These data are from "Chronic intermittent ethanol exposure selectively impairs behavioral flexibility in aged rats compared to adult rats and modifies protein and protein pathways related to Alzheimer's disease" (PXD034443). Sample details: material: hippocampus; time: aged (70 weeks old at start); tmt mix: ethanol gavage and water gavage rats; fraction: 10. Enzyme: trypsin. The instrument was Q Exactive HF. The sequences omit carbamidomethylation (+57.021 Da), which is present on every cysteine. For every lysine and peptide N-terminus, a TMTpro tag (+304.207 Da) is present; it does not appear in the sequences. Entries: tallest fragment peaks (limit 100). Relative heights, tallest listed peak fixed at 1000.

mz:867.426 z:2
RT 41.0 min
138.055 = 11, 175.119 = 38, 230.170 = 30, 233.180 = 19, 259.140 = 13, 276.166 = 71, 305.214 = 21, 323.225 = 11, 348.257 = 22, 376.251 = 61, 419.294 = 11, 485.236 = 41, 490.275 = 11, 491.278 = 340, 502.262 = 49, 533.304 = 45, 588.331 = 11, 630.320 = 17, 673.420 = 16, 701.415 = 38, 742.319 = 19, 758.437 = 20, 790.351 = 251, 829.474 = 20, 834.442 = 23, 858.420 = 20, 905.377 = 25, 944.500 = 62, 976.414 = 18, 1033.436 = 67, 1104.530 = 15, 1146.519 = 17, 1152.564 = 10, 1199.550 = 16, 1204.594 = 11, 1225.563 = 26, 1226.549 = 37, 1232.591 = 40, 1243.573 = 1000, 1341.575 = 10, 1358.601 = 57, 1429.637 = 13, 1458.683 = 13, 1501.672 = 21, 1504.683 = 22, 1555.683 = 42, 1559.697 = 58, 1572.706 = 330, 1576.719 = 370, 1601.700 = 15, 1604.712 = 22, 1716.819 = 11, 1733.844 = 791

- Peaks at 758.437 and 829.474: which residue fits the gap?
  The spacing comes out at 71.037. That corresponds to alanine (A), residue mass 71.037.

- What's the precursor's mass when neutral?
  1732.837 Da, where the mass equals 2 times (m/z − 1.00728).

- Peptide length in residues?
  The peptide has 13 residues.

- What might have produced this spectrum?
  - ADPLGADCQPETR [99%]

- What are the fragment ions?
  175.119 -> y(1) | 259.140 -> y(2)-NH3 | 276.166 -> y(2) | 305.214 -> whole tag | 348.257 -> a(1) | 376.251 -> b(1) | 485.236 -> y(4)-NH3 | 491.278 -> b(2) | 502.262 -> y(4) | 588.331 -> b(3) | 630.320 -> y(5) | 673.420 -> a(4) | 701.415 -> b(4) | 758.437 -> b(5) | 790.351 -> y(6) | 829.474 -> b(6) | 858.420 -> precursor-H2O 2+ | 905.377 -> y(7) | 944.500 -> b(7) | 976.414 -> y(8) | 1033.436 -> y(9) | 1104.530 -> b(8) | 1146.519 -> y(10) | 1204.594 -> a(9) | 1225.563 -> y(11)-H2O | 1226.549 -> y(11)-NH3 | 1232.591 -> b(9) | 1243.573 -> y(11) | 1341.575 -> y(12)-NH3 | 1358.601 -> y(12) | 1458.683 -> b(11) | 1733.844 -> precursor